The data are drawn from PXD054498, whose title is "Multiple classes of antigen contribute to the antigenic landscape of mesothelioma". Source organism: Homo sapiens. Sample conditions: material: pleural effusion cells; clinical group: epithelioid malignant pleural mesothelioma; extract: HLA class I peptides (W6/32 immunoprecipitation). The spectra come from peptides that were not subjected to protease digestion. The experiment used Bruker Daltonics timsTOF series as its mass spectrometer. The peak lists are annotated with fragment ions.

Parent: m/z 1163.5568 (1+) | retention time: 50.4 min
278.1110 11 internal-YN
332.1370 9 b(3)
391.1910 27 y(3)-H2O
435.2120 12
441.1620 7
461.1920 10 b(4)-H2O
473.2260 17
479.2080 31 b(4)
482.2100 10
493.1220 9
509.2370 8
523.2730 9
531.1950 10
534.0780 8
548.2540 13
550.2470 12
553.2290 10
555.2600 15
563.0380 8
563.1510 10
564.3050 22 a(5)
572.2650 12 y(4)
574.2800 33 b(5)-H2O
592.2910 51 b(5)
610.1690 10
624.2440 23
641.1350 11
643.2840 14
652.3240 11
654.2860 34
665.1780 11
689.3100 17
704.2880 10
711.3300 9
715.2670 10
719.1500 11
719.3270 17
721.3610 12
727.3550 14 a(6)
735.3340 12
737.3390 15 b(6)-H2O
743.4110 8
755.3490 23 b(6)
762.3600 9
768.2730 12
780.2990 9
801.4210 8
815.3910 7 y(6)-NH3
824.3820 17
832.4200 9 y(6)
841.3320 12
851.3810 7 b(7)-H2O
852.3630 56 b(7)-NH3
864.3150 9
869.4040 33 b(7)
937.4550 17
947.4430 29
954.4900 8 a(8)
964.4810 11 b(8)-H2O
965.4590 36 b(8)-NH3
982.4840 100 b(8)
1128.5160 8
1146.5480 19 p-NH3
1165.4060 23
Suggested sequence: TTEFLYNLY
Match confidence: almost certain
Error: -4.4 ppm
Backbone bonds with an ion: 6 of 8
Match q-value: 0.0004
Protein match: ATP-dependent 6-phosphofructokinase, liver type (PFKL, P17858)
Position in protein: 635-643
Protein's organism: Homo sapiens
Precursor neutral mass: 1162.550 Da
Residues whose order the peaks leave open: T1-E3